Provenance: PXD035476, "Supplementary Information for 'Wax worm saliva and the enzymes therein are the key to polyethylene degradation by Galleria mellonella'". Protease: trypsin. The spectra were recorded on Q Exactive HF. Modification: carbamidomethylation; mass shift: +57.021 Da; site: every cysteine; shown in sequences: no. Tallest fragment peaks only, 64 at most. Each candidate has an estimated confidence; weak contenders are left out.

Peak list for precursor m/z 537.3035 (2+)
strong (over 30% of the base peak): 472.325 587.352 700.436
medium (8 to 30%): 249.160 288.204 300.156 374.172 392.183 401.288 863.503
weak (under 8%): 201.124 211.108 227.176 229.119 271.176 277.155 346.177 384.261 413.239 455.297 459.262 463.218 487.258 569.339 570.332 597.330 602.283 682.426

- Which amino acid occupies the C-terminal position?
  Residue: arginine (R).

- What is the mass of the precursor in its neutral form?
  Using (m/z − 1.00728) × 2, the mass is 1072.592 Da.

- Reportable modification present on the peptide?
  Yes. What should be reported: cyclisation to pyroglutamate on the N-terminus.

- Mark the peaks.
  {"288.20": "y2", "401.29": "y3", "472.33": "y4", "587.35": "y5", "700.44": "y6", "863.50": "y7", "211.11": "b2", "374.17": "b3", "487.26": "b4", "602.28": "b5", "271.18": "y2-NH3", "384.26": "y3-NH3", "455.30": "y4-NH3", "569.34": "y5-H2O", "570.33": "y5-NH3", "682.43": "y6-H2O", "346.18": "a3", "459.26": "a4", "201.12": "int LD-CO", "227.18": "int LL", "229.12": "int LD", "249.16": "int YL-CO", "277.16": "int YL", "300.16": "int LDA", "392.18": "int YLD", "413.24": "int LDAL", "463.22": "int YLDA"}

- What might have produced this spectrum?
  (-17.03)-QVYLDALLR
Probability correct: 99%